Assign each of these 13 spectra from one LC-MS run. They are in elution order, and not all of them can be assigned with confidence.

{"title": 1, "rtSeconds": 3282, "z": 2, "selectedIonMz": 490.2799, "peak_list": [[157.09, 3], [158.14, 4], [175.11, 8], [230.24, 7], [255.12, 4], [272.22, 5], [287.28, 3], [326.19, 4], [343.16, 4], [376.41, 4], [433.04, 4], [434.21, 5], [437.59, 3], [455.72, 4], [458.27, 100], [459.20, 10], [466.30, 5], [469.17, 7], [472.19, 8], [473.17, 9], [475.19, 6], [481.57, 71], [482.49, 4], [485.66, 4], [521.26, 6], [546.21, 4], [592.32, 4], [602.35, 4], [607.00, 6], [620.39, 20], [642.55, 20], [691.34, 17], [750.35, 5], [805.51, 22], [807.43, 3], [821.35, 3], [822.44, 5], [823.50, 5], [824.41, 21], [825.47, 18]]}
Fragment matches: y1 at 175.11; y4 at 459.20; y4^2 at 230.24; y5 at 546.21; b1 at 287.28; b2 at 434.21; b3 at 521.26; b4 at 620.39; b5 at 691.34; b6 at 805.51; y1-H2O at 157.09; y1-NH3 at 158.14; y3-NH3 at 343.16; b4-H2O at 602.35; a4 at 592.32; precursor-H2O^2 at 481.57
ID: [TMT6plex]-GFSVANR, probability 99%

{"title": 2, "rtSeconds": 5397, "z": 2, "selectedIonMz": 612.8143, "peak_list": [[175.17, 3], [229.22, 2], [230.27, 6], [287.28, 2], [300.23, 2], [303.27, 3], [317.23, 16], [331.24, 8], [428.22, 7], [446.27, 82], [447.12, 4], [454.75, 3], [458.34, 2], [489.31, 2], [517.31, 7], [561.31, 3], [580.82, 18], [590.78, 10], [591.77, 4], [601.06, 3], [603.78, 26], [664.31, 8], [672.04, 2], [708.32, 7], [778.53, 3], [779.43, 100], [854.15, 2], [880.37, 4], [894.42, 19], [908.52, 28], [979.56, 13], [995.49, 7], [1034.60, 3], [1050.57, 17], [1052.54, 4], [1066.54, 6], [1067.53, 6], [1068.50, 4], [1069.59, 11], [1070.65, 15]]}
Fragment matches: y1 at 175.17; y3 at 317.23; y4 at 446.27; y5 at 561.31; y6 at 708.32; y7 at 894.42; b1 at 331.24; b2 at 517.31; b3 at 664.31; b4 at 779.43; b5 at 908.52; b6 at 979.56; b7 at 1050.57; y2-NH3 at 229.22; y3-NH3 at 300.23; y4-H2O at 428.22; a1 at 303.27; a2 at 489.31; a5 at 880.37; precursor-H2O^2 at 603.78; y4 iso1 at 447.12
ID: [TMT6plex]-TWFDQ[Deamidated]AAR, probability 99%

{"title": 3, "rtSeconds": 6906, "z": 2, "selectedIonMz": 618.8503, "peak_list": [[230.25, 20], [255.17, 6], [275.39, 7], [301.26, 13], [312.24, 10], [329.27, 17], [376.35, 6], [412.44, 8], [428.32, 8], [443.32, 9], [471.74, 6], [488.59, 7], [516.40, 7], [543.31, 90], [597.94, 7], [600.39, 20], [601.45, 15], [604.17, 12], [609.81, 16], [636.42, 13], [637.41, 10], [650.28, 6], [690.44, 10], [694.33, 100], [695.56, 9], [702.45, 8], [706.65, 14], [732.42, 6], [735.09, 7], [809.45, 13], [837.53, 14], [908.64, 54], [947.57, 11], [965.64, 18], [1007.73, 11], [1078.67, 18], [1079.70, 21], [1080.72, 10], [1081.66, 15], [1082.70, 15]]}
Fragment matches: y6 at 694.33; y7 at 809.45; b2 at 428.32; b3 at 543.31; b4 at 690.44; b5 at 837.53; b7 at 965.64; y2-NH3 at 255.17; y3-NH3 at 312.24; b7-H2O at 947.57; a1 at 301.26; y3 or b1 at 329.27; y8 or b6 at 908.64; precursor-H2O^2 at 609.81
ID: [TMT6plex]-VVDFFAGPR, probability 99%

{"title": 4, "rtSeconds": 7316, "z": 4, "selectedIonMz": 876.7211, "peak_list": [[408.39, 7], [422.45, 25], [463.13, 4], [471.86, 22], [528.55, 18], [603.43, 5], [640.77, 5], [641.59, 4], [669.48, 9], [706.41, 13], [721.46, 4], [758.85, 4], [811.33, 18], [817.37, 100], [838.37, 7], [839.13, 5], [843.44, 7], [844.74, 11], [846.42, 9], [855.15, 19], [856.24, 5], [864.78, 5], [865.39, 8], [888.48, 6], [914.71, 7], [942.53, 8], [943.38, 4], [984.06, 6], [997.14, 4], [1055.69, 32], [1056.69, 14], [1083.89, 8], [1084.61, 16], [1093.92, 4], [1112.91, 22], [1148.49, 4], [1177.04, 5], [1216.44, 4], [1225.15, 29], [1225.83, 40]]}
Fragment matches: y6 at 838.37; y9^2 at 603.43; y12^2 at 758.85; y15^2 at 914.71; y19^2 at 1112.91; y22^2 at 1225.15; y22^3 at 817.37; y23^3 at 855.15; b4 at 706.41; b5 at 843.44; b5^2 at 422.45; b6 at 942.53; b6^2 at 471.86; b7 at 1055.69; b7^2 at 528.55; b11^2 at 669.48; b15^2 at 888.48; b6 iso1 at 943.38; b7 iso1 at 1056.69
ID: [TMT6plex]-YVVN[Deamidated]HVLPGAGPEIVPDVVIHTEGTGC[Carbamidomethyl]SK[TMT6plex], probability 95%

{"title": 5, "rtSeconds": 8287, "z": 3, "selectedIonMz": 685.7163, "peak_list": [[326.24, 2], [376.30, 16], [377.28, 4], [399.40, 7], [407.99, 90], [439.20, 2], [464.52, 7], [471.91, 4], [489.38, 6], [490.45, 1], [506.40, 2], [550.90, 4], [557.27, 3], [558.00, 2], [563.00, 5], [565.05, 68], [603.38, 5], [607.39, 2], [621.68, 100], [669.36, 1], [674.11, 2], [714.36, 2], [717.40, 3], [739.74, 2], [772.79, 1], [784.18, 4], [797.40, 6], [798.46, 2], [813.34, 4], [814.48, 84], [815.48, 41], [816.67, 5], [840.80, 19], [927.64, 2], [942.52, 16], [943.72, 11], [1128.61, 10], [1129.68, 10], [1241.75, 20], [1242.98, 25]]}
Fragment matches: y1 at 376.30; y2 at 489.38; y3 at 603.38; y4 at 717.40; y5 at 814.48; y5^2 at 407.99; y6 at 927.64; y6^2 at 464.52; y7^2 at 557.27; b4 at 714.36; b5 at 813.34; b6 at 942.52; b6^2 at 471.91; b7 at 1128.61; b7^2 at 565.05; b8 at 1241.75; b11^2 at 784.18; b12^2 at 840.80; y5-NH3 at 797.40; b8^2 or y8^2 at 621.68; y1 iso1 at 377.28; y2 iso1 at 490.45; y5-NH3 iso1 at 798.46; y5 iso1 at 815.48; b6 iso1 at 943.72
ID: [TMT6plex]-SSYFVEWIPNNIK[TMT6plex], probability 99%

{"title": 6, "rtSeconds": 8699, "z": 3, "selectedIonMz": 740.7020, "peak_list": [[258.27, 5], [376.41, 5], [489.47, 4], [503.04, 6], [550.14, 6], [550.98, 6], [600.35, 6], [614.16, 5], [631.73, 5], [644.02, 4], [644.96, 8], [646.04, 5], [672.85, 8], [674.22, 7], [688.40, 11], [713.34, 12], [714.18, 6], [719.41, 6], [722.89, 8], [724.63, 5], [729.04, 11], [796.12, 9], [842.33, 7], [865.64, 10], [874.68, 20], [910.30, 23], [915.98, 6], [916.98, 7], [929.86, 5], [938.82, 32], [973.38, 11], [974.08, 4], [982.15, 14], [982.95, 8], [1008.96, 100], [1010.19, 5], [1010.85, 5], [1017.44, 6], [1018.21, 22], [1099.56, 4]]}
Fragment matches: y3 at 258.27; b4 at 600.35; b5 at 713.34; b6 at 842.33; b8 at 1099.56; b9^2 at 631.73; b10^2 at 688.40; b13^2 at 874.68; b14^2 at 910.30; b15^2 at 938.82; b16^2 at 982.15; b17^2 at 1017.44; b13-H2O^2 at 865.64; b17-H2O^2 at 1008.96; b16-H2O^2 or b16-NH3^2 at 973.38; b5 iso1 at 714.18
ID: [TMT6plex]-GIEALEQEYLENEAGSAPA, probability 90%

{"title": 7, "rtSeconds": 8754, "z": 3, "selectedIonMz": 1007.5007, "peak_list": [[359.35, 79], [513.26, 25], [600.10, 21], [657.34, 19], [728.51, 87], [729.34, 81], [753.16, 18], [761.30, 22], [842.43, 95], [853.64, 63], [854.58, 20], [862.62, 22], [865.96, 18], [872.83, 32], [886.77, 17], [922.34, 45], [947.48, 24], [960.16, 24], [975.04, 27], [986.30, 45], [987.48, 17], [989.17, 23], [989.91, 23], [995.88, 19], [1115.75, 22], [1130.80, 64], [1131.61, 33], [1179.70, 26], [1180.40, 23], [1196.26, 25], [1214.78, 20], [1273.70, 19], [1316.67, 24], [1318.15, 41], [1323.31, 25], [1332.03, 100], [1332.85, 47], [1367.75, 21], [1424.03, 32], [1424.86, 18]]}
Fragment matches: y3 at 359.35; y7 at 761.30; y16^2 at 853.64; y25^2 at 1367.75; b8 at 1115.75; b14^2 at 886.77; b15^2 at 922.34; b19^2 at 1130.80; b20^2 at 1196.26; b23^2 at 1332.03; b25^2 at 1424.03
ID: [TMT6plex]-GFGYVSFQTVEQAQAAM[Oxidation]QAMN[Deamidated]GVAIR, probability 75%

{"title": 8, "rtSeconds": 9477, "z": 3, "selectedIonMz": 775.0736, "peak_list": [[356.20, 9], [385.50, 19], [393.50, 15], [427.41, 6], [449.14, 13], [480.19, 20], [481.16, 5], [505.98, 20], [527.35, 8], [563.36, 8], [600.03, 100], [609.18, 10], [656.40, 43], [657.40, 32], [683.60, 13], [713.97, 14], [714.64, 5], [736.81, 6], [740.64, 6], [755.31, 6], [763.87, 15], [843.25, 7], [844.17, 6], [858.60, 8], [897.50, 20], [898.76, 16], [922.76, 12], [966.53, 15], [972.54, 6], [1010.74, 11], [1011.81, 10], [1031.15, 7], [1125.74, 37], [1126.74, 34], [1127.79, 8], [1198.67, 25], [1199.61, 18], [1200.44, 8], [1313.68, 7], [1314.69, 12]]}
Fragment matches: y3 at 393.50; y4 at 480.19; y5 at 609.18; y7 at 843.25; y8 at 972.54; y10 at 1198.67; y10^2 at 600.03; y11 at 1313.68; y12^2 at 713.97; y15^2 at 898.76; b3 at 527.35; b4 at 656.40; b5^2 at 385.50; b6 at 897.50; b7 at 1010.74; b7^2 at 505.98; b8 at 1125.74; b8^2 at 563.36; b14^2 at 922.76; y6-NH3 at 755.31; y4 iso1 at 481.16; y10 iso1 at 1199.61
ID: [TMT6plex]-ALLELQLDPEEAYQ[Deamidated]SFAR, probability 98%

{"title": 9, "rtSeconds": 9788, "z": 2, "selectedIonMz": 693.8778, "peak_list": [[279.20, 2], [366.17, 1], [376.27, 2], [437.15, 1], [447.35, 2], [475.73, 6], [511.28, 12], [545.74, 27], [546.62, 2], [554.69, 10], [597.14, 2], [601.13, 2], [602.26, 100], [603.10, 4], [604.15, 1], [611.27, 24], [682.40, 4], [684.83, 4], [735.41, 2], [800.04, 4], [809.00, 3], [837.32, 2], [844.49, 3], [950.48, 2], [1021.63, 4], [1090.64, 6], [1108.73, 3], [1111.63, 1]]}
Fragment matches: y2 at 279.20; y3 at 366.17; y4 at 437.15; b7 at 950.48; b8 at 1021.63; b9 at 1108.73; b9-H2O at 1090.64; precursor-H2O^2 at 684.83
ID: [TMT6plex]-TSAYNALASLF, probability 90%

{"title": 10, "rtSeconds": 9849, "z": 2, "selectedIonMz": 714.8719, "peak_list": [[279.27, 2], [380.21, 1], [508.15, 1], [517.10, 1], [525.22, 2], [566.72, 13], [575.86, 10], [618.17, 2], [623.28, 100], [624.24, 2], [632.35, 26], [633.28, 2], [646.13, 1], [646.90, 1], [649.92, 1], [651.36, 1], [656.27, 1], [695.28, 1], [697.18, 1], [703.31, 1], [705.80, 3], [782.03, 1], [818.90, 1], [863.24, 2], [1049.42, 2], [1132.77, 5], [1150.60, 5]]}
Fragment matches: y2 at 279.27; y3 at 380.21; b6 at 863.24; b8 at 1150.60; b8-H2O at 1132.77; precursor-H2O^2 at 705.80
ID: [TMT6plex]-GTAFQEWTIF, probability 90%

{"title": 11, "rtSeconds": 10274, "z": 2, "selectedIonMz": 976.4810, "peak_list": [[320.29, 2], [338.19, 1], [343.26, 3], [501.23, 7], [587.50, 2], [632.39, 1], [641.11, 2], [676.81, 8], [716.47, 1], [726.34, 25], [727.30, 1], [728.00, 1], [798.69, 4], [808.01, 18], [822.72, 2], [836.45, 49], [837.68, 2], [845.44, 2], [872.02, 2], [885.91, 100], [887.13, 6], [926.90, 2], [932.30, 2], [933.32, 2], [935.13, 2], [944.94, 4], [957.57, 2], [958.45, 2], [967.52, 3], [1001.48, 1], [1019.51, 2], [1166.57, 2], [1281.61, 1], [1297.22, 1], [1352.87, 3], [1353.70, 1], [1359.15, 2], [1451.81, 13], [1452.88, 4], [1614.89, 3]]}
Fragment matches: y3 at 338.19; y4 at 501.23; y8 at 933.32; b1 at 343.26; b3 at 587.50; b5 at 845.44; b7 at 1019.51; b8 at 1166.57; b9 at 1281.61; b10 at 1352.87; b11 at 1451.81; b12 at 1614.89; y3-H2O at 320.29; b7-H2O at 1001.48; precursor-H2O^2 at 967.52; b10 iso1 at 1353.70; b11 iso1 at 1452.88
ID: [TMT6plex]-LPFEESSFDAVYGVY, probability 90%

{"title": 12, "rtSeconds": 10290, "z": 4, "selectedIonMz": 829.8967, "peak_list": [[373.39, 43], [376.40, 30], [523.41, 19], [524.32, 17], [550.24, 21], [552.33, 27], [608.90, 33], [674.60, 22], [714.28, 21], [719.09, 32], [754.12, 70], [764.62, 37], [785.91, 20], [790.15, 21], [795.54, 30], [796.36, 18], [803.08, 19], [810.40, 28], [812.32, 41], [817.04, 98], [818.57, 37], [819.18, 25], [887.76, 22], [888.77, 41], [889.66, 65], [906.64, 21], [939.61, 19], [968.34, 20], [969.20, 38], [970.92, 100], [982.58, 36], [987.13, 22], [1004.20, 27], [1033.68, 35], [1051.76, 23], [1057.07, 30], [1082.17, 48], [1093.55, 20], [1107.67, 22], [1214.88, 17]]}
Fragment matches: y3 at 373.39; y9 at 1033.68; y16^2 at 887.76; y19^2 at 1107.67; y21^2 at 1214.88; b6 at 889.66
ID: [TMT6plex]-EAC[Carbamidomethyl]EAVTILEC[Carbamidomethyl]PPMVVC[Carbamidomethyl]GVVGYIETPR and a calcium ion in place of two protons (+37.947 Da), position not fixed by the fragments, probability 25%

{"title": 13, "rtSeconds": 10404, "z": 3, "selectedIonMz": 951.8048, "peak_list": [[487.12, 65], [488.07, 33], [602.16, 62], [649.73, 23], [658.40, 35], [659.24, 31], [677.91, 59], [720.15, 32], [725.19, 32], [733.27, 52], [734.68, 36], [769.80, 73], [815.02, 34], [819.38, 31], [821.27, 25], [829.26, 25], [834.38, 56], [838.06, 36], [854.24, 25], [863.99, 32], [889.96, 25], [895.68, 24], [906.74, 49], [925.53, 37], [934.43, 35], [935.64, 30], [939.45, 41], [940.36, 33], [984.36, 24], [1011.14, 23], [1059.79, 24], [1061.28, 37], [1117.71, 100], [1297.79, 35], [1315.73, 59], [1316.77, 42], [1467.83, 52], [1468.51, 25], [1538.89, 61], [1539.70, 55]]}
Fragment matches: y4 at 487.12; y5 at 602.16; y6 at 733.27; y7 at 834.38; y12 at 1315.73; y12^2 at 658.40; b9 at 1297.79; b11 at 1467.83; b12 at 1538.89; b12^2 at 769.80; b15^2 at 939.45; b18^2 at 1061.28; b19-H2O^2 at 1117.71; y12 iso1 at 1316.77; b12 iso1 at 1539.70
ID: [TMT6plex]-VDQ[Deamidated]FDAPFFGIAPIEAATMDPSQR, probability 85%

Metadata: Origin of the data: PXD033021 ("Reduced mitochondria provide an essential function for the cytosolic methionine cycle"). Sample organism: Paratrimastix pyriformis. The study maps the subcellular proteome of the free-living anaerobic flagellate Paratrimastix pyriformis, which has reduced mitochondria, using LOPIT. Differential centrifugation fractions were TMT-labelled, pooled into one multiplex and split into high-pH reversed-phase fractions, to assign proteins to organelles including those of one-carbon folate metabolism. Differential centrifugation fractions (9 pellets plus cytosol); SP3 trypsin digestion; TMT10plex labelling; pooled and high-pH reversed-phase fractionated into 8 fractions; nanoLC on 50 cm EASY-Spray column, Orbitrap Fusion SPS-MS3. Sample conditions: material: cells; tmt channels: differential centrifugation subcellular fractions (LOPIT). Protease: trypsin. Instrument = Orbitrap Fusion; fragmentation = CID. Fragment tolerance: 0.5 m/z.